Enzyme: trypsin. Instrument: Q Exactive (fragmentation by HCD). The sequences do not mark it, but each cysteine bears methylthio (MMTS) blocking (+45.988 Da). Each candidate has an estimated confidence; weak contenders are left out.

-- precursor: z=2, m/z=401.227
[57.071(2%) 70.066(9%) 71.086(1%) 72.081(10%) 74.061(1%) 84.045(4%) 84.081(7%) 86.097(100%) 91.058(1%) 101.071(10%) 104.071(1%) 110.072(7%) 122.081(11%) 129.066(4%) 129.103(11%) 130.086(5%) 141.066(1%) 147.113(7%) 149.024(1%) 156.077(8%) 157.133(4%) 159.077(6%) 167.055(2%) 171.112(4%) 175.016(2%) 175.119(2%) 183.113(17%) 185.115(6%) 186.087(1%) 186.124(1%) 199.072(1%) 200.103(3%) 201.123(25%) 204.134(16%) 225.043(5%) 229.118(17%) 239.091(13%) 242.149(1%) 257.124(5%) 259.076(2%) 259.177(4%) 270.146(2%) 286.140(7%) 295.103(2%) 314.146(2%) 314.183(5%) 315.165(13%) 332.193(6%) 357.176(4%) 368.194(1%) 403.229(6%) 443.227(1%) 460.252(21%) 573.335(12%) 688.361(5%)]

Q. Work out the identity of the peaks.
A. 147.11 (y1 +K) | 204.13 (y2 +G) | 332.19 (y3 +Q) | 403.23 (y4 +A) | 460.25 (y5 +G) | 573.34 (y6 +L) | 688.36 (y7 +D) | 229.12 (b2 +LD) | 129.10 (y1-H2O) | 130.09 (y1-NH3) | 186.12 (y2-H2O) | 314.18 (y3-H2O) | 315.17 (y3-NH3) | 443.23 (y5-NH3) | 201.12 (a2) | 129.07 (internal-GA) | 171.11 (internal-LG) | 186.09 (internal-QG) | 200.10 (internal-AQ) | 242.15 (internal-LGA) | 257.12 (internal-GAQ) | 286.14 (internal-DLG) | 314.15 (internal-GAQG) | 357.18 (internal-DLGA) | 84.05 (immonium Q-NH3) | 84.08 (immonium K-NH3) | 86.10 (immonium L/I) | 101.07 (immonium Q)

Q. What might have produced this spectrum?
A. LDLGAQGK (99%)